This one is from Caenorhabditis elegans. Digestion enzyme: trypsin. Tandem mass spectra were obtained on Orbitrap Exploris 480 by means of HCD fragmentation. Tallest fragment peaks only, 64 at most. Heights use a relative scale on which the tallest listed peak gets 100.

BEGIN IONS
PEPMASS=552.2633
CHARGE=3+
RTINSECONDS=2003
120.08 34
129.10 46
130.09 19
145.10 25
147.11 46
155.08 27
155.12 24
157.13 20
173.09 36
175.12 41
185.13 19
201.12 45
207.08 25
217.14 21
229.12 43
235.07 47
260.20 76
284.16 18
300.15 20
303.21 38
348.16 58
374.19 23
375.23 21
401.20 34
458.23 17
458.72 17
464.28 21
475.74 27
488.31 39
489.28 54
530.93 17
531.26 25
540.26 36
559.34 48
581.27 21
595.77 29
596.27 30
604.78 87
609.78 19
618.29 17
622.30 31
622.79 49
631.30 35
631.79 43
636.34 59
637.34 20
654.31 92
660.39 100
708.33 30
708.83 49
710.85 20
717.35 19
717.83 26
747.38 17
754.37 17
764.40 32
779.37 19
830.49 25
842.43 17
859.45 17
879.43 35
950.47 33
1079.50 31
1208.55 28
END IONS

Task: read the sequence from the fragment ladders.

Precursor m/z 552.2633, charge 3+, neutral mass 1653.768 Da.

y-ion series, C-terminus onward, starting at 19.018 (water plus a proton):
y1 175.12: +156.10 = R
y2 303.21: +128.09 = K
y(n) 489.28: +186.07 = a gap consistent with W, or A + D, or E + G
y(n) 636.34: +147.06 = F
y(n) 764.40: +128.06 = Q
y(n) 879.43: +115.03 = D
y(n) 950.47: +71.04 = A
y(n) 1079.50: +129.03 = E
y(n) 1208.55: +129.05 = E
MH+ - last y ion: 446.23 = a gap, not read here

b fragments, read from the N-terminus, starting with one proton (1.007):
b2 235.07: +234.06 = a gap consistent with M(+15.99) + S
b3 348.16: +113.09 = L/I

Between the cleavages of b 348.16 and y 1208.55, by the precursor mass: 99.07 = V

Sequence with mass gaps: <gap 234.06>LVEEADQF<gap 186.07>KR. Any L could be I.

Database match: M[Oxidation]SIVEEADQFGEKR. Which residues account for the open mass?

234.06 = M[Oxidation]S (calculated 234.067)
186.07 = GE (calculated 186.064)
The peptide's calculated mass is 1653.767 Da.

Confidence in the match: firm
Marked peaks:
654.31 → y11++
604.78 → y10++
636.34 → y5+
348.16 → b3+
489.28 → y4+
235.07 → b2+
201.12 → int(SI)
229.12 → int(VE)
175.12 → y1+
303.21 → y2+
540.26 → y9++
879.43 → y7+
120.08 → Imm-F
950.47 → y8+
764.40 → y6+
1079.50 → y9+
596.27 → y10-H2O++ 13C
595.77 → y10-H2O++
1208.55 → y10+
475.74 → y8++
207.08 → a2+
374.19 → y6-NH3++
710.85 → y12++
284.16 → b3-CH4SO+
530.93 → precursor-CH4SO+++
754.37 → y13++
747.38 → y6-NH3+